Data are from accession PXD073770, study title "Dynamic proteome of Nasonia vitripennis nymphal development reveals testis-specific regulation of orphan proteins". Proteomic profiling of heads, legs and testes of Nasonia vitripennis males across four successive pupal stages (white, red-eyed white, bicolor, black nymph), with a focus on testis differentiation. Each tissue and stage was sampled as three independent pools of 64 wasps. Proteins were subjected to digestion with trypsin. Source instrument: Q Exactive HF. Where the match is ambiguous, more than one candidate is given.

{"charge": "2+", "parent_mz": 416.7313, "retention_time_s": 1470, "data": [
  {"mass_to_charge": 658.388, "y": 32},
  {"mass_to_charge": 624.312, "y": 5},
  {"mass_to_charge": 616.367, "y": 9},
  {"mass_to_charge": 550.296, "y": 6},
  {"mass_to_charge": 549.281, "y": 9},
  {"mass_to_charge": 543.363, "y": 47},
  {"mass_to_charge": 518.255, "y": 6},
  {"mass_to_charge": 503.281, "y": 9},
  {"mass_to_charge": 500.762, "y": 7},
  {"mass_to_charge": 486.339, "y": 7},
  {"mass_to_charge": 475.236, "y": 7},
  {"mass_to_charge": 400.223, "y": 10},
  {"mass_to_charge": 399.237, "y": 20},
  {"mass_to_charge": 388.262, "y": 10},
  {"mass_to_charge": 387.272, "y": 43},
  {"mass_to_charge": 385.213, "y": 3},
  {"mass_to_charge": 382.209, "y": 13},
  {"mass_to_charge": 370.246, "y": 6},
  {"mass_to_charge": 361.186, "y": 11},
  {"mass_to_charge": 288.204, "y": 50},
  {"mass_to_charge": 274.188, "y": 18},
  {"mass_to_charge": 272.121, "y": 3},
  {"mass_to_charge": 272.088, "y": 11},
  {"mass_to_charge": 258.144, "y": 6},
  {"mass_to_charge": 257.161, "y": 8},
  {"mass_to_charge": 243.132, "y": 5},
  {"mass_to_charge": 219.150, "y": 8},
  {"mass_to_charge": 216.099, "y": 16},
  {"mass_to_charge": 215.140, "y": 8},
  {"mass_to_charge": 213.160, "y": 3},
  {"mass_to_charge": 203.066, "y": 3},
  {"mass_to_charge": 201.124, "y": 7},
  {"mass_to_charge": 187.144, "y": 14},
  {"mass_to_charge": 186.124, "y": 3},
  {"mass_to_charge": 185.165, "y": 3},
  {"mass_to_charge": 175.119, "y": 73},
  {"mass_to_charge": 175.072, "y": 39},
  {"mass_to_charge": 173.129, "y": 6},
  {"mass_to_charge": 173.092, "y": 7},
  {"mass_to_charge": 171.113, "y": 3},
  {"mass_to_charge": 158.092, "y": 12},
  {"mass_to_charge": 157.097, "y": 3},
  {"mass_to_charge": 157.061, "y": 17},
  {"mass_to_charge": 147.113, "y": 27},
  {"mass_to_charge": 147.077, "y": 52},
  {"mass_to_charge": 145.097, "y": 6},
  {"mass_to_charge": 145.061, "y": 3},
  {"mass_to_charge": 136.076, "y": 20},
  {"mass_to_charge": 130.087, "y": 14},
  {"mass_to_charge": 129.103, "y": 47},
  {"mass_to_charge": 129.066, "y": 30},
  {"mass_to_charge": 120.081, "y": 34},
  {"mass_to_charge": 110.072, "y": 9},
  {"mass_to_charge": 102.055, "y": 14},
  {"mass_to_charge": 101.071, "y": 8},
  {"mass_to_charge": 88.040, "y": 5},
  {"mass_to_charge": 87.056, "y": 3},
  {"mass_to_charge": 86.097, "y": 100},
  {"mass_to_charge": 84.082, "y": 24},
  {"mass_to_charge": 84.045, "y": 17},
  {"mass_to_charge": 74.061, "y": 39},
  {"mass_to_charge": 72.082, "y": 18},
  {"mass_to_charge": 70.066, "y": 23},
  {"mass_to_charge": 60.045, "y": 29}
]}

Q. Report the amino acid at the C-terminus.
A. That is arginine (R).

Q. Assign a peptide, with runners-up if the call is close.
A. SSDGVLVR
Confidence: 99%
Could also be: none found

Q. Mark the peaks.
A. a1 = 60.045, imm V = 72.082, imm L/I = 86.097, imm D = 88.040, int(GV-CO) = 129.103, a2 = 147.077, b2-H2O = 157.061, int(GV) = 157.097, y1-NH3 = 158.092, b2 = 175.072, y1 = 175.119, int(VL-CO) = 185.165, int(SD) = 203.066, int(VL) = 213.160, y2-NH3 = 257.161, b3-H2O = 272.088, y2 = 274.188, y3-NH3 = 370.246, y3 = 387.272, y4 = 486.339, y5 = 543.363, y6 = 658.388